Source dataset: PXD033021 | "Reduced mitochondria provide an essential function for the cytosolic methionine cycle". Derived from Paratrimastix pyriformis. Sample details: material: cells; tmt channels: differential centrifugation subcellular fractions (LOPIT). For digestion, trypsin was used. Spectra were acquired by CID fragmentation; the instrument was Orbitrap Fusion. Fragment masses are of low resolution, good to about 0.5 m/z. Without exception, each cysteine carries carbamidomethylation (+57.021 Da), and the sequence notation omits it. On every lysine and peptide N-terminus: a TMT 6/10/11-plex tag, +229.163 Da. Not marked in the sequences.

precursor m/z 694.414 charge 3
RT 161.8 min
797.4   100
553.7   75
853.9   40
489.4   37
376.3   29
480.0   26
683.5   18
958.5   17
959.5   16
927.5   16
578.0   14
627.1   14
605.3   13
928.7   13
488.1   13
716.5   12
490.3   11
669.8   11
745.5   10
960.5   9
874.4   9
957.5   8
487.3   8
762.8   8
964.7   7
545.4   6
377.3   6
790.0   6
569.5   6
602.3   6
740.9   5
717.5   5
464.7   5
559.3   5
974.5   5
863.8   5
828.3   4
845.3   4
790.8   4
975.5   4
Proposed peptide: VATPDDVPDLLNLIK
Assignment confidence: 0.99
Mods: only the fixed ones
Monoisotopic mass: 2080.2186 Da
Intensity explained: 51%
Bond coverage: 7 of 14
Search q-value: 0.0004
From protein: L-amino acid N-acyltransferase YncA (PAPYR_802, A0ABQ8UUH9)
Annotated peaks: y1 at 376.3, y1 13C at 377.3, y2 at 489.4, y2 13C at 490.3, y8^2 at 578.0, y3 at 602.3, b10^2 at 627.1, b11^2 at 683.5, y4 at 716.5, y4 13C at 717.5, b13^2 at 797.4, b6 at 828.3, b14^2 at 853.9, b7 at 927.5